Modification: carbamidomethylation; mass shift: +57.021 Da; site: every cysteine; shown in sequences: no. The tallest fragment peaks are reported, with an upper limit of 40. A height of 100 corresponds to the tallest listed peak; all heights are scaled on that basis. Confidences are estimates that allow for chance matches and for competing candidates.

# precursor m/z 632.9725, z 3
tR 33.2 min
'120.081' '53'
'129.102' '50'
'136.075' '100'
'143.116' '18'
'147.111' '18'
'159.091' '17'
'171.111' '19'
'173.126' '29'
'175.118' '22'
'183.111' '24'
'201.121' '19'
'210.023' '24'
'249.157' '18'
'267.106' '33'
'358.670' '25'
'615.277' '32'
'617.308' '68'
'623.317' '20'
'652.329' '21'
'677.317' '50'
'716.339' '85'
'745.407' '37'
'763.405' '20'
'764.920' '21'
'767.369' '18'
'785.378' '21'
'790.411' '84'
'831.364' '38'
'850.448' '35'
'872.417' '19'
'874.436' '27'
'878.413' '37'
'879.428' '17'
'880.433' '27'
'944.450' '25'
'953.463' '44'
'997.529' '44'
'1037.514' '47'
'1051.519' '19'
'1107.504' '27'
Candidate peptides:
  KSGFADAIYLDPM[+15.9949]THSK | 90%
Modifications: oxidation on M13
Formula: C84H129N21O27S
Precursor mass error: -6.9 ppm
Bond coverage: 6 of 16
Neutral mass: 1895.896 Da
Order taken from the database: K1-A7, P12-S16
Matched peaks:
* 120.081 = F immonium
* 129.102 = y1-H2O
* 136.075 = Y immonium
* 147.111 = y1
* 358.670 = y6++
* 677.317 = b7
* 716.339 = y6
* 790.411 = b8
* 831.364 = y7
* 944.450 = y8
* 953.463 = b9
* 1107.504 = y9

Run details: For digestion, trypsin was used. Instrument: LTQ Orbitrap Elite, HCD.